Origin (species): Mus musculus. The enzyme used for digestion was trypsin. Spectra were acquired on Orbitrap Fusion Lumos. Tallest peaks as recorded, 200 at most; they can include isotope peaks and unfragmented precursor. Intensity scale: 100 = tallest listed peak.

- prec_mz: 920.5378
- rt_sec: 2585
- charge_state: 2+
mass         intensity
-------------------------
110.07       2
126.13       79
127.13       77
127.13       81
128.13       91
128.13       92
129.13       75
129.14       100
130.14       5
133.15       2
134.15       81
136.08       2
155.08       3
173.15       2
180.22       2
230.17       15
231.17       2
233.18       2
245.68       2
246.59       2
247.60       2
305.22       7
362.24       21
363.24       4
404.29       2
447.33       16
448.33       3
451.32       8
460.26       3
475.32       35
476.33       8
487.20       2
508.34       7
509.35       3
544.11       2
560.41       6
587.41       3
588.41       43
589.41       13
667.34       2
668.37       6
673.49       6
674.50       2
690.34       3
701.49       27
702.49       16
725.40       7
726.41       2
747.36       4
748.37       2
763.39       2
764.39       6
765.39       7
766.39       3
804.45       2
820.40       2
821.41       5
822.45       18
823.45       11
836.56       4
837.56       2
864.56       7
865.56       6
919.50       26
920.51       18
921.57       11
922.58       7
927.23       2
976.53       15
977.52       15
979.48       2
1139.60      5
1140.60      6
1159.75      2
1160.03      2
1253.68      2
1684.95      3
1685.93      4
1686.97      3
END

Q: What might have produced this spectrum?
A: (+304.21)-GILLYGPPGC(+57.02)GK(+304.21) [0.99]

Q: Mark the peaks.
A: 451.32 y1, 508.34 y2, 668.37 y3, 725.40 y4, 822.45 y5, 460.26 y6++, 976.53 y7, 1139.60 y8, 362.24 b1, 475.32 b2, 588.41 b3, 701.49 b4, 864.56 b5, 447.33 a2, 560.41 a3, 673.49 a4, 836.56 a5, 155.08 int(GP), 136.08 imm Y, 305.22 whole tag, 126.13 reporter, 127.13 reporter, 127.13 reporter, 128.13 reporter, 128.13 reporter, 129.13 reporter, 129.14 reporter, 130.14 reporter, 133.15 reporter, 134.15 reporter, 363.24 b1 13C, 448.33 a2 13C, 476.33 b2 13C, 509.35 y2 13C, 589.41 b3 13C, 674.50 a4 13C, 702.49 b4 13C, 823.45 y5 13C, 837.56 a5 13C, 865.56 b5 13C, 977.52 y7 13C, 1140.60 y8 13C